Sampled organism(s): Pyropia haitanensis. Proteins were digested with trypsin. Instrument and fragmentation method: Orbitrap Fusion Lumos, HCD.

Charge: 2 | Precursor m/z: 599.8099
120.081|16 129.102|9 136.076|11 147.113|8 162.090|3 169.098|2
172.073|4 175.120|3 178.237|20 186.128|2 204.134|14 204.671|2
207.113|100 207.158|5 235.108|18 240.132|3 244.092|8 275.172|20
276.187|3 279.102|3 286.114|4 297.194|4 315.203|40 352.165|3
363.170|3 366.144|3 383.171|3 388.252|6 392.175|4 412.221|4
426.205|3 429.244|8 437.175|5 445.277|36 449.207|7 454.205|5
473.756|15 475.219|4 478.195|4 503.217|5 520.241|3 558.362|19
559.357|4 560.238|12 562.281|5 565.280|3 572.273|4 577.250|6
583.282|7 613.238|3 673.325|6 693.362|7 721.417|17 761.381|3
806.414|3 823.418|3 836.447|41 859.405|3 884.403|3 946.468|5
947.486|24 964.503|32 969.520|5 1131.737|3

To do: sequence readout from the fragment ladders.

The precursor ion at m/z 599.8099 carries charge 2+, so its neutral mass is 1197.605 Da.

Series: y; read from: C-terminus; start: water plus a proton (19.018):
y1 147.113: +128.095 = K
y2 204.134: +57.021 = G
y3 275.172: +71.038 = A
y4 388.252: +113.080 = L/I
y5 445.277: +57.025 = G
y6 558.362: +113.085 = L/I
y7 721.417: +163.055 = Y
y8 836.447: +115.030 = D
y9 964.503: +128.056 = Q
From the last y ion to the whole peptide (MH+): 234.11 = possibly A + Y, or F + S, or H + P

The b series goes from the N-terminus, and its starting value is a proton (1.007):
b2 235.108: +234.101 = possibly A + Y, or F + S, or H + P
b3 363.170: +128.062 = Q
b4 478.195: +115.025 = D

Sequence with mass gaps: {234.101}QDYLGLAGK. L = Leu or Ile.

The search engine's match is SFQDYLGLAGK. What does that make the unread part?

234.101 = SF (calculated 234.100)
Total: 1197.603 Da calculated, 1197.605 Da from the precursor.

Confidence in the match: secure
Peak assignments: 147.113 y1, 204.134 y2, 275.172 y3, 388.252 y4, 445.277 y5, 558.362 y6, 721.417 y7, 836.447 y8, 964.503 y9, 235.108 b2, 363.170 b3, 478.195 b4, 129.102 y1-H2O, 947.486 y9-NH3, 473.756 y9-H2O++, 207.113 a2, 244.092 QD internal, 520.241 QDYL internal, 120.081 immonium F, 136.076 immonium Y